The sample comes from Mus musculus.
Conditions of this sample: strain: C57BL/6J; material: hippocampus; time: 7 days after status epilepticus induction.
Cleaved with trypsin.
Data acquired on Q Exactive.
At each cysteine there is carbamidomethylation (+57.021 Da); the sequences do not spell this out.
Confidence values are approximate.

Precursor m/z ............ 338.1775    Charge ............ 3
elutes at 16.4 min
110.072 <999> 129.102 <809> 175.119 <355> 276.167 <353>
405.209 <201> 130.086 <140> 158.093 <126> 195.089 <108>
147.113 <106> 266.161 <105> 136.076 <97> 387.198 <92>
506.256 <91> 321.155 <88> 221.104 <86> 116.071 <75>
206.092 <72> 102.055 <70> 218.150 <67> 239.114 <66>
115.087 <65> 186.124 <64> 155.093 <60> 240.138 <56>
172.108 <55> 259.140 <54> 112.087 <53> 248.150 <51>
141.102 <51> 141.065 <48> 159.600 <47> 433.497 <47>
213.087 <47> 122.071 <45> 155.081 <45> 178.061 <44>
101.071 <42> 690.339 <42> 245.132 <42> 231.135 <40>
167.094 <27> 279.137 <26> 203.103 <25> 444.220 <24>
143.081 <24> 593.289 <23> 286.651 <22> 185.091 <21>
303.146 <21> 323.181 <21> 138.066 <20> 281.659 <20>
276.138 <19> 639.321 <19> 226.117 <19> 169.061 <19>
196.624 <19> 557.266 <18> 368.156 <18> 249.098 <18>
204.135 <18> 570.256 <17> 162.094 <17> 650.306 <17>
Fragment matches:
H immonium	110.072
y(1)	175.119
y(2)	276.167
y(3)	405.209
y(1)-NH3	158.093
b(2)	266.161
y(3)-H2O	387.198
y(4)	506.256
E immonium	102.055
y(2)-NH3	259.140
R-NH3 immonium	112.087
b(2)-H2O	248.150
int(PG)	155.081
b(5)-H2O++	245.132
y(5)	593.289
y(6)	650.306
Candidates, best first: {"HKPGSTETR": 0.98}
Molecular formula: C41H69N15O15
Intensity explained: 48%
Bond coverage: 7 of 8
Source protein: Lupus La protein homolog (Ssb, P32067)
Residues: 215-223
Neutral mass: 1011.511 Da
Order not fixed by the main ion series: H1-K2